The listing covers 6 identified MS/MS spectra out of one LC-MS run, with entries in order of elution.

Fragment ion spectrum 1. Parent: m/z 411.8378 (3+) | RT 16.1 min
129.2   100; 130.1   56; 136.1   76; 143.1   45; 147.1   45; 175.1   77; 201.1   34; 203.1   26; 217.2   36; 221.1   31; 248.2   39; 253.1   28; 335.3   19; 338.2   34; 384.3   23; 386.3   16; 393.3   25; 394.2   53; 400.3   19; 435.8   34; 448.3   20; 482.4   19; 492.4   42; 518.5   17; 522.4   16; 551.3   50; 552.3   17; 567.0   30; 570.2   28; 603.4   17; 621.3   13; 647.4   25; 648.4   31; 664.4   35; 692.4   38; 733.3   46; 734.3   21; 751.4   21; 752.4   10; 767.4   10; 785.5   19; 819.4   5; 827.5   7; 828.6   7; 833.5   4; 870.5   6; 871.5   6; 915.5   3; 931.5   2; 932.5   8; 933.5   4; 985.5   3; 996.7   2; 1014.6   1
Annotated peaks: 136.1 [Imm-Y]; 175.1 [y1]; 221.1 [a2]; 338.2 [y2]; 384.3 [b6^2]; 435.8 [y6^2]; 567.0 [y8^2]; 570.2 [y4]; 664.4 [b5]; 733.3 [y5]; 734.3 [y5 isotope]; 767.4 [b6]; 870.5 [y6]; 985.5 [y7]
Best candidate: TFDHYCEYR
Probability correct: 90%
Observed mass: 1232.492 Da

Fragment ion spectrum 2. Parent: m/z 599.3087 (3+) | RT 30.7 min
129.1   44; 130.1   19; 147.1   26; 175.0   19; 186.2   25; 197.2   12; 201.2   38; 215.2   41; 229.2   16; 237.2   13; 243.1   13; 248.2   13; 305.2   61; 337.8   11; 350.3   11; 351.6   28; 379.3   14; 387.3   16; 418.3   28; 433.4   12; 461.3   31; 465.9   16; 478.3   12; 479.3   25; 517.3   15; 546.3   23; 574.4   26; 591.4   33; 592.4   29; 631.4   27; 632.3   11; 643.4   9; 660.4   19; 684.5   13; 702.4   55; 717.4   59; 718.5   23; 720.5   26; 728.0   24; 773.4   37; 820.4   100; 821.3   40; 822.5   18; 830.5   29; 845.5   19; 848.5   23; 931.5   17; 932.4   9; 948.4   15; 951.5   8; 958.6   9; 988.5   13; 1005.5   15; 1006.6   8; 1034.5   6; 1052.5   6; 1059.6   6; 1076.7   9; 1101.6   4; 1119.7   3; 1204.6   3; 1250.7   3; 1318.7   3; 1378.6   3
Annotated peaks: 129.1 [y1-H2O]; 147.1 [y1]; 215.2 [a2]; 243.1 [b2]; 248.2 [y2]; 305.2 [y3]; 418.3 [y4]; 461.3 [b4-H2O]; 465.9 [y9-H2O^2]; 479.3 [b4]; 546.3 [y5]; 574.4 [b5-H2O]; 643.4 [y6-NH3]; 660.4 [y6]; 702.4 [b6-H2O]; 717.4 [y7]; 718.5 [y7 isotope]; 720.5 [b6]; 728.0 [y14^2]; 773.4 [b7-H2O]; 820.4 [y8]; 821.3 [y8 isotope]; 830.5 [b8-H2O]; 848.5 [b8]; 931.5 [y9-NH3]; 932.4 [y9-NH3 isotope]; 948.4 [y9]; 958.6 [b9-H2O]; 988.5 [y10-NH3]; 1005.5 [y10]; 1006.6 [y10 isotope]; 1059.6 [y11-NH3]; 1076.7 [y11]; 1119.7 [b11-NH3]; 1204.6 [y12]; 1250.7 [b12]; 1378.6 [b13]
Best candidate: EIVHIQAGQCGNQIGTK
Probability correct: 90%
Observed mass: 1794.904 Da

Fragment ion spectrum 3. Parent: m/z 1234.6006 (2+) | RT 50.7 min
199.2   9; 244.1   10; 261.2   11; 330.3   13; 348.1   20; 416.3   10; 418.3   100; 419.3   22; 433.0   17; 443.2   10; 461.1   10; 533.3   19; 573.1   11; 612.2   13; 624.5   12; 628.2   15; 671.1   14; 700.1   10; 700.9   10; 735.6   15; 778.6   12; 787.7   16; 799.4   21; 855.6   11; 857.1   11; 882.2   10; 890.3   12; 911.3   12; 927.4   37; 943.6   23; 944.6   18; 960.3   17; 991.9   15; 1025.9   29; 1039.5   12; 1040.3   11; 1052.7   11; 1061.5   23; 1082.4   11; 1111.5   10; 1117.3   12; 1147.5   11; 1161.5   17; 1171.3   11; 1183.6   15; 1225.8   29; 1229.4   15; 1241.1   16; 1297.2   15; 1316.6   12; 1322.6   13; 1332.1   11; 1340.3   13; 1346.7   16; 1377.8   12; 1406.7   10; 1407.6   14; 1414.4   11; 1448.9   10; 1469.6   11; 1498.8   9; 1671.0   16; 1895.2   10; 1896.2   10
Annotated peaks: 261.2 [b2]; 330.3 [b3-H2O]; 348.1 [b3]; 418.3 [y4]; 419.3 [y4 isotope]; 443.2 [b4-H2O]; 461.1 [b4]; 533.3 [y5]; 799.4 [y7]; 927.4 [y8]; 1111.5 [y10]; 1225.8 [parent-H2O^2]; 1377.8 [y12]
Best candidate: IFSIIAEGEMHEAIKHEDPCAK
Probability correct: 90%
Observed mass: 2467.187 Da

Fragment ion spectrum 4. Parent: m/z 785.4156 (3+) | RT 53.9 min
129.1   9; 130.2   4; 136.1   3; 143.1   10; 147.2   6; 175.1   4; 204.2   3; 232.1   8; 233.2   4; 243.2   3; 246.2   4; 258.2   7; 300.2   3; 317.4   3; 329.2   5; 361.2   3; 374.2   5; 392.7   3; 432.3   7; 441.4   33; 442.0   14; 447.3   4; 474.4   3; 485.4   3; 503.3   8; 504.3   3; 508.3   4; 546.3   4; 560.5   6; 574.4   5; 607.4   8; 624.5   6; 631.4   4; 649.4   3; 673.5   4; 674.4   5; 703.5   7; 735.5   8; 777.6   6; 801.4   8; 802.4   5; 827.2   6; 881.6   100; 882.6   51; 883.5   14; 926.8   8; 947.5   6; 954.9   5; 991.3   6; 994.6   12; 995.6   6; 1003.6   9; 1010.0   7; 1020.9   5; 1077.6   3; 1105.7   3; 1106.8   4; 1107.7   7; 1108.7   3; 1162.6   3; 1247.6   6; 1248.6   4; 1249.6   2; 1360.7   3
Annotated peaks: 129.1 [y1-H2O]; 143.1 [b2]; 147.2 [y1]; 246.2 [b3]; 258.2 [y2-NH3]; 441.4 [y8^2]; 503.3 [b5]; 504.3 [b5 isotope]; 560.5 [b11^2]; 574.4 [b6]; 624.5 [b12^2]; 674.4 [a7]; 801.4 [b8]; 802.4 [b8 isotope]; 827.2 [y15^2]; 881.6 [y8]; 882.6 [y8 isotope]; 994.6 [y9]; 995.6 [y9 isotope]; 1106.8 [y20^2]; 1107.7 [y10]; 1108.7 [y10 isotope]; 1247.6 [b12]; 1248.6 [b12 isotope]; 1360.7 [b13]
Best candidate: AACQEAQVFGNQLIPPNAQVKK
Probability correct: 90%
Observed mass: 2353.225 Da

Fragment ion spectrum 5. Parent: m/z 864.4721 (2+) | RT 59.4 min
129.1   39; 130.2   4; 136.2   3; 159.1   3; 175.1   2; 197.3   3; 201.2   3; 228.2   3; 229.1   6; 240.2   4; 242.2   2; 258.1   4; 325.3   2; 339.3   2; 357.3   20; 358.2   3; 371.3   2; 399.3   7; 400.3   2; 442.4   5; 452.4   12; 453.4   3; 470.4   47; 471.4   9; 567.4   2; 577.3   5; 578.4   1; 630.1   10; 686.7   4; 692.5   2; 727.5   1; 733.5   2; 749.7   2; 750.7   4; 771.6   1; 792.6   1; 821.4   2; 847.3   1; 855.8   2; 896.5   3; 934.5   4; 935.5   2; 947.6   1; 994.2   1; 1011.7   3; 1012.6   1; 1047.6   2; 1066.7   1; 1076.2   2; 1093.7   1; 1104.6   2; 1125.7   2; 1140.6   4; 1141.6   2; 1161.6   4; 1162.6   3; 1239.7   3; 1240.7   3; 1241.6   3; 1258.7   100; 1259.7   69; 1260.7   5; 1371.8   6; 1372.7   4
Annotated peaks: 175.1 [y1]; 201.2 [a2]; 229.1 [b2]; 339.3 [b3-H2O]; 357.3 [b3]; 358.2 [b3 isotope]; 442.4 [a4]; 452.4 [b4-H2O]; 470.4 [b4]; 471.4 [b4 isotope]; 567.4 [b5]; 577.3 [y5]; 578.4 [y5 isotope]; 630.1 [y12^2]; 692.5 [y6]; 821.4 [y7]; 934.5 [y8]; 935.5 [y8 isotope]; 1161.6 [y11]; 1162.6 [y11 isotope]; 1240.7 [y12-H2O]; 1258.7 [y12]; 1259.7 [y12 isotope]; 1371.8 [y13]; 1372.7 [y13 isotope]
Best candidate: VEKIPGGIIEDSCVLR
Probability correct: 90%
Observed mass: 1726.930 Da

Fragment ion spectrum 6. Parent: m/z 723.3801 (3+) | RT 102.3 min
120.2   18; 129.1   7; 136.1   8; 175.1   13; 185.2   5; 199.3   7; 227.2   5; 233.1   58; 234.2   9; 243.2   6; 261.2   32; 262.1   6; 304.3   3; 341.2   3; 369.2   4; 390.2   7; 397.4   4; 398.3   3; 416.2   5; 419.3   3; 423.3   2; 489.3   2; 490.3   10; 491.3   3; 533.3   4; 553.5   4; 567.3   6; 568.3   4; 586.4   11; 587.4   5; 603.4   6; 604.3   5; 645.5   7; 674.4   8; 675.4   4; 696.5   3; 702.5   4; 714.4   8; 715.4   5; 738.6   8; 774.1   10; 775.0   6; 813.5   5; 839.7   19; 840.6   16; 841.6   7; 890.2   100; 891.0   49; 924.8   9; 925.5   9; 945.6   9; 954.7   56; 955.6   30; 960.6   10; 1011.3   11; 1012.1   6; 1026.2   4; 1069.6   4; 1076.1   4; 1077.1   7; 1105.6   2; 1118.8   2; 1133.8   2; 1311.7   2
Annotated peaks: 120.2 [Imm-F]; 136.1 [Imm-Y]; 175.1 [y1]; 233.1 [a2]; 243.2 [b2-H2O]; 261.2 [b2]; 390.2 [b3]; 419.3 [y3]; 490.3 [y4]; 491.3 [y4 isotope]; 586.4 [y5-NH3]; 587.4 [y5-NH3 isotope]; 603.4 [y5]; 674.4 [y6]; 675.4 [y6 isotope]; 839.7 [b7-H2O or b14^2]; 890.2 [y15^2]; 945.6 [y16-H2O^2]; 954.7 [y16^2]; 1011.3 [y17^2]; 1069.6 [y9]; 1311.7 [y11]
Best candidate: FLEPTLRLEYCEALAMLR
Probability correct: 90%
Observed mass: 2167.118 Da

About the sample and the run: Species: Homo sapiens. Sample details: strain: HEK; material: cell lysate; extract: GFP-Trap immunoprecipitation, on-bead trypsin/LysC digest; time: 2 days after transfection. Proteolytic enzyme: trypsin. Which instrument and fragmentation? Orbitrap Fusion and HCD. The fragment scans are low resolution (about ±0.5 m/z).